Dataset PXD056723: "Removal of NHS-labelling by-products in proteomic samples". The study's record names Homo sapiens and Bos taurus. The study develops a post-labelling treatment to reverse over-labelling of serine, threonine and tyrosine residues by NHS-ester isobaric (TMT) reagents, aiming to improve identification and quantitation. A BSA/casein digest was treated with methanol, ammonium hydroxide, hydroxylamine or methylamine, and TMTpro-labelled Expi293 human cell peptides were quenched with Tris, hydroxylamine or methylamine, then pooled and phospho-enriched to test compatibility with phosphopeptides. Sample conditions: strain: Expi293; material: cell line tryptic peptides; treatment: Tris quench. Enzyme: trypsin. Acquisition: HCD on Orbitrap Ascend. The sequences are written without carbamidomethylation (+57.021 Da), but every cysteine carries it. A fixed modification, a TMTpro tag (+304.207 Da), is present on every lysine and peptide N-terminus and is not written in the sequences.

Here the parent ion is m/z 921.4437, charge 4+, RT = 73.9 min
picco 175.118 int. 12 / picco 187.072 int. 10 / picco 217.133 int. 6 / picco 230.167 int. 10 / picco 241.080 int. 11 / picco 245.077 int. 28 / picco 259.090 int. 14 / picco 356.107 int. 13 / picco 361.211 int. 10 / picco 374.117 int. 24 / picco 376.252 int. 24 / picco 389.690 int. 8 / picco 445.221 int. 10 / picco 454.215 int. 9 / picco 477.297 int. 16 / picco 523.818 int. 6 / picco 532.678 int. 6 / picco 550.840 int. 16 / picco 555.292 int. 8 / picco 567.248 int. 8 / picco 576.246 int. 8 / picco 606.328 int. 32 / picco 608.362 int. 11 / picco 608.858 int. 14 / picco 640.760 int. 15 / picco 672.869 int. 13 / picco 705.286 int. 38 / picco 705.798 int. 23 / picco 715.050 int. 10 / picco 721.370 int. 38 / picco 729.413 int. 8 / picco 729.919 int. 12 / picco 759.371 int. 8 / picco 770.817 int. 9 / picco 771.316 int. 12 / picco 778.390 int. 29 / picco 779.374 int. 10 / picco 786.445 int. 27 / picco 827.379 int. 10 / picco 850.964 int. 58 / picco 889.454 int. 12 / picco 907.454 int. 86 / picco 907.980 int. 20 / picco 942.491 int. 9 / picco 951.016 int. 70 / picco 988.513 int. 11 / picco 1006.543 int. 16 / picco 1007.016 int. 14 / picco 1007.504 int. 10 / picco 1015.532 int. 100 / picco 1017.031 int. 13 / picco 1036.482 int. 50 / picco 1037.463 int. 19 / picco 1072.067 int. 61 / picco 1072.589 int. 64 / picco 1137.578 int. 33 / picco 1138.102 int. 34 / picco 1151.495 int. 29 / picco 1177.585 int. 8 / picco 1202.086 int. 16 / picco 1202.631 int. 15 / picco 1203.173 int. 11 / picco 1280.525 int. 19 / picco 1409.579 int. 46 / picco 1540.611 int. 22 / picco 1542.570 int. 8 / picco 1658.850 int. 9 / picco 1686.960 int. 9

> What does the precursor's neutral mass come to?
Subtract 1.00728 from the m/z and multiply the result by 4: 3681.746 Da.

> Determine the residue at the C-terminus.
Arginine (R).

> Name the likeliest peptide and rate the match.
1) ATEDGEEDEEMIESIENLEDLKGHSVR	99%

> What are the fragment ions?
1015.532 y15²⁺; 951.016 y14²⁺; 1072.067 y16²⁺; 850.964 y12²⁺; 1036.482 b7; 1409.579 b10; 721.370 b4; 1137.578 y17²⁺; 606.328 b3; 1151.495 b8; 778.390 b5; 245.077 internal ED; 786.445 y11²⁺; 374.117 internal EED; 376.252 b1; 1540.611 b11; 1280.525 b9; 1006.543 y15-H2O²⁺; 550.840 y7²⁺; 477.297 b2; 608.858 y8²⁺+i; 259.090 internal EE; 1007.016 y15-NH3²⁺; 672.869 y9²⁺; 356.107 internal EED-H2O; 175.118 y1; 729.919 y10²⁺+i; 241.080 internal EE-H2O; 608.362 y8²⁺; 715.050 y16³⁺; 187.072 internal GE; 361.211 y3; 942.491 y14-NH3²⁺; 729.413 y10²⁺; 555.292 y5

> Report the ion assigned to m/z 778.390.
m/z 778.390 is b5: the first 5 residues (ATEDG), charge 1+.

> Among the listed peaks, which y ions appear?
y1, y3, y5, y7, y8, y9, y10, y11, y12, y14, y15, y16 and y17.

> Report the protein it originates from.
DNA replication licensing factor MCM2 (MCM2, P49736, Homo sapiens), residues 157 to 183.

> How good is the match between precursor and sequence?
Since the calculated m/z is 921.4526, the error works out to -9.7 ppm.